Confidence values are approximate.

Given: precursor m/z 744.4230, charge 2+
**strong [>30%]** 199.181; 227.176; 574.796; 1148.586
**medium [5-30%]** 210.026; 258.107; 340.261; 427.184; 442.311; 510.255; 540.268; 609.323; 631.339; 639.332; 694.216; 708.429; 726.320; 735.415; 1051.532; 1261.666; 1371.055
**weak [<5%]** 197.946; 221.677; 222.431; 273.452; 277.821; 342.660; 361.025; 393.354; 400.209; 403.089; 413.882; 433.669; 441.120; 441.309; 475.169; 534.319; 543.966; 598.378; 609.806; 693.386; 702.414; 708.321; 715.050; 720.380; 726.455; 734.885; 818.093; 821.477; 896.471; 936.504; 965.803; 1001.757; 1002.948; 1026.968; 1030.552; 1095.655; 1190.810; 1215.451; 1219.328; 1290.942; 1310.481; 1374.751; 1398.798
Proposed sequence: IILPDDVLVTFDK
Confidence in the match: high
Other candidates: none found
PTMs: none
Calculated mass: 1486.8283 Da
Mass error: +2.1 ppm
Matched intensity: 64%
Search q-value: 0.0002
Protein match: Phosphoglycerate kinase (pgk, A0A916KM93)
Measured neutral mass: 1486.831 Da
Order not shown by the fragments: V7-L8, T10-K13
Identified fragments:
- a2, 199.181
- b2, 227.176
- b3, 340.261
- internal-PDDV, 427.184
- y4, 510.255
- internal-PDDVL, 540.268
- y10^2, 574.796
- y5, 609.323
- y11^2, 631.339
- internal-PDDVLV, 639.332
- precursor-18^2, 735.415
- y7, 821.477
- y8, 936.504
- y9, 1051.532
- y10, 1148.586
- y11, 1261.666
- y12, 1374.751

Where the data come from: Organism of origin: Dehalococcoides mccartyi CBDB1. Sample details: strain: CBDB1; material: cells; medium: carbonate-buffered synthetic medium with acetate, hydrogen and 1,2,3-trichlorobenzene. Digestion of the proteins employed trypsin.